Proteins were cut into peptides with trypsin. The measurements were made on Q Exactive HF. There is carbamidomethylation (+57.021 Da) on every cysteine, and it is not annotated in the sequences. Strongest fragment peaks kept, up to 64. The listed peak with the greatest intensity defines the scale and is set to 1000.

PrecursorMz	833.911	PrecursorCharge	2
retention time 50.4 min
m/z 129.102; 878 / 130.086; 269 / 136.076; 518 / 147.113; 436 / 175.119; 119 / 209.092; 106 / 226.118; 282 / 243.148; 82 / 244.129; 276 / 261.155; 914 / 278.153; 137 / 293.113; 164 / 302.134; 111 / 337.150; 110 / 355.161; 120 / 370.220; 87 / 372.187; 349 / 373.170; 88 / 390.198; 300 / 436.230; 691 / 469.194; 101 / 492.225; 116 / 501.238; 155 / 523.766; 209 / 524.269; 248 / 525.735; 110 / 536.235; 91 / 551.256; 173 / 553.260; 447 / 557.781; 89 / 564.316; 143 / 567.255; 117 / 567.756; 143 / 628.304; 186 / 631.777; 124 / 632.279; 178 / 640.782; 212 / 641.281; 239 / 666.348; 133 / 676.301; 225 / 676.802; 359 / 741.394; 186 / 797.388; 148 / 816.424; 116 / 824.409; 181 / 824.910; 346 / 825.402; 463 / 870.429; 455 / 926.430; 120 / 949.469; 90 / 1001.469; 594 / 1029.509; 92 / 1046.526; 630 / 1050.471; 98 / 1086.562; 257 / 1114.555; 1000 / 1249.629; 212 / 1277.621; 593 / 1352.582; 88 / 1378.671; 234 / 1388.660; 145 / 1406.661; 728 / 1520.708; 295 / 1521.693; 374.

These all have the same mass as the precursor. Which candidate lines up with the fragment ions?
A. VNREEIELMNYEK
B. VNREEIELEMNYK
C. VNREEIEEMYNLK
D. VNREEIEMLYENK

D, namely VNREEIEMLYENK.

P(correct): 0.99
Labelled peaks: y1-18 at 129.102; y1-17 at 130.086; immonium Y at 136.076; y1 at 147.113; y2-17 at 244.129; y2 at 261.155; int. YE at 293.113; b3 at 370.220; y3-18 at 372.187; y3-17 at 373.170; y3 at 390.198; b8(2+) at 501.238; y4-17 at 536.235; y4 at 553.260; b9(2+) at 557.781; b5 at 628.304; y10-17(2+) at 640.782; y10-17(2+) isotope at 641.281; y5 at 666.348; b6 at 741.394; y6 at 797.388; p-18(2+) at 824.910; p-17(2+) at 825.402; b7 at 870.429; y7 at 926.430; b8 at 1001.469; a9 at 1086.562; b9 at 1114.555; a10 at 1249.629; b10 at 1277.621; a11 at 1378.671; b11-18 at 1388.660; b11 at 1406.661; b12 at 1520.708
Apparently also in the isolation window: SVEM(ox)HHEALTEAVPGDNVGFNVK, 3+, precursor 832.73. Ions: y5 at 564.316; y9 at 949.469; y10 at 1046.526; b9 at 1050.471